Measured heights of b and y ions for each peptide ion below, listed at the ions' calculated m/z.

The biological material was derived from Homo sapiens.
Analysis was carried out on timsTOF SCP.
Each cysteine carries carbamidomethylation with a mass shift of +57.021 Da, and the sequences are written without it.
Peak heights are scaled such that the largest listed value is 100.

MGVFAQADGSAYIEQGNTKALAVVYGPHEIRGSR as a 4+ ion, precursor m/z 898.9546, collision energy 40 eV
288.138 82 b3
319.172 41 y3
359.204 100 y6^2
435.206 64 b4
476.260 59 y8^2
504.770 60 y9^2
506.243 93 b5
634.302 51 b6
685.370 58 y12^2
705.339 46 b7
777.431 56 y14^2
812.950 26 y15^2
820.366 50 b8
877.387 38 b9
1035.456 79 b11

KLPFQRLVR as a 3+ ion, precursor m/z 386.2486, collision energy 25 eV
242.186 27 b2
272.190 28 y4^2
274.187 4 y2
336.219 10 y5^2
387.271 18 y3
409.753 38 y6^2
458.280 100 y7^2
514.822 39 y8^2
543.373 18 y4
671.431 12 y5
818.500 24 y6

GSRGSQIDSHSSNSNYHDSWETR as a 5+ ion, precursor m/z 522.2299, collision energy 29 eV
276.167 91 y2
301.162 47 b3
358.183 42 b4
405.209 50 y3
445.215 56 b5
465.707 36 y7^2
547.239 46 y8^2
573.274 72 b6
591.289 71 y4
678.321 37 y5
686.358 37 b7
704.797 85 y11^2
748.313 48 y12^2
791.829 48 y13^2
793.348 100 y6
860.359 80 y14^2
888.417 52 b9
930.406 49 y7